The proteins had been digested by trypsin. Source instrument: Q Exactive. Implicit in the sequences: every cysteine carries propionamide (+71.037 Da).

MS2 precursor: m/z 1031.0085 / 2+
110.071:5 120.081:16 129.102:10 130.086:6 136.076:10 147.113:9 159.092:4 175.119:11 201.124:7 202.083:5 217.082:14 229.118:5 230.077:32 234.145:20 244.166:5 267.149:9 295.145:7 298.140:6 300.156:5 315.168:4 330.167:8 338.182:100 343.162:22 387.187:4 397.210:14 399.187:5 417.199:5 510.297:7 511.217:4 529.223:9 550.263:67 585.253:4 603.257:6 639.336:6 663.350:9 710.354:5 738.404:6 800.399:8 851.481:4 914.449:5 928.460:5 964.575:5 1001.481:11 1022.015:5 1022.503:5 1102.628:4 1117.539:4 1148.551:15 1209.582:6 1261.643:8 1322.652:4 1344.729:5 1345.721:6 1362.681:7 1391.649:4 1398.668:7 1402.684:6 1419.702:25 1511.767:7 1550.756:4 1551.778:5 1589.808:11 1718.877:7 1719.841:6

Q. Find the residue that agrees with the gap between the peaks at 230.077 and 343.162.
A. The match is leucine or isoleucine (L/I): gap 113.085, residue mass 113.084.

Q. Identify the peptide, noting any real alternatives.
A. NDIEGLGTLFSNHIPDYR 99%

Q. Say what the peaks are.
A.
110.071  imm H
120.081  imm F
136.076  imm Y
175.119  y1
201.124  DI-CO internal
202.083  a2
229.118  DI internal
230.077  b2
300.156  IEG internal
315.168  a3
338.182  y2
343.162  b3
511.217  b5-H2O
529.223  b5
550.263  y4
663.350  y5
710.354  y12^2+
800.399  y6
914.449  y7
1001.481  y8
1022.503  precursor-NH3^2+
1148.551  y9
1261.643  y10
1362.681  y11
1398.668  b13
1402.684  y12-NH3
1419.702  y12
1589.808  y14

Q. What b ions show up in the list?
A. b2, b3, b5 and b13.

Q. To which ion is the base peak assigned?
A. At m/z 338.182: y2, corresponding to the last 2 residues (YR), charge 1+.